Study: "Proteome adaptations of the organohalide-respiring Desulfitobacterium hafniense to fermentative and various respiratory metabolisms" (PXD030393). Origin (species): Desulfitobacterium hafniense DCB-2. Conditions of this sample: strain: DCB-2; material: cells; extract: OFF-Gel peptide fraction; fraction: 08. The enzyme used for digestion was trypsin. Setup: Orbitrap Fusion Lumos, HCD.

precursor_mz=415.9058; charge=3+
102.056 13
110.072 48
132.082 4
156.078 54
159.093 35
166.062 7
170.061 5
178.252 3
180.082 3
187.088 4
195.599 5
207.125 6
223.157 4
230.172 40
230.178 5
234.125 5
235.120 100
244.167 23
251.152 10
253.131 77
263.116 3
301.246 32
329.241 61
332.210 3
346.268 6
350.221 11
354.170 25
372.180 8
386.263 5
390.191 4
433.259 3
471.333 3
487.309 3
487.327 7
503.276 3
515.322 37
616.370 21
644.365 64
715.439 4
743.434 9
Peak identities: 156.078 is y1 | 253.131 is y2 | 390.191 is y3 | 195.599 is y3^2 | 503.276 is y4 | 329.241 is b1 | 515.322 is b2 | 644.365 is b3 | 743.434 is b4 | 235.120 is y2-18 | 372.180 is y3-18 | 301.246 is a1 | 487.327 is a2 | 616.370 is a3 | 715.439 is a4 | 223.157 is LH-28 internal | 251.152 is LH internal | 350.221 is VLH internal | 102.056 is imm E | 110.072 is imm H | 159.093 is imm W | 230.172 is intact tag
First choice: [+229.1629]-VWEVLHPH (99%)
Modified residues: a TMT 6/10/11-plex tag on the N-terminus
Monoisotopic mass: 1244.6869 Da
Mass error: +7.0 ppm
Share of listed intensity explained: 85%
Cleavages seen: 7 of 7
Species: Desulfitobacterium hafniense
Neutral mass: 1244.696 Da
Cleavage: one end was not made by the enzyme
Stretches of unproven order: none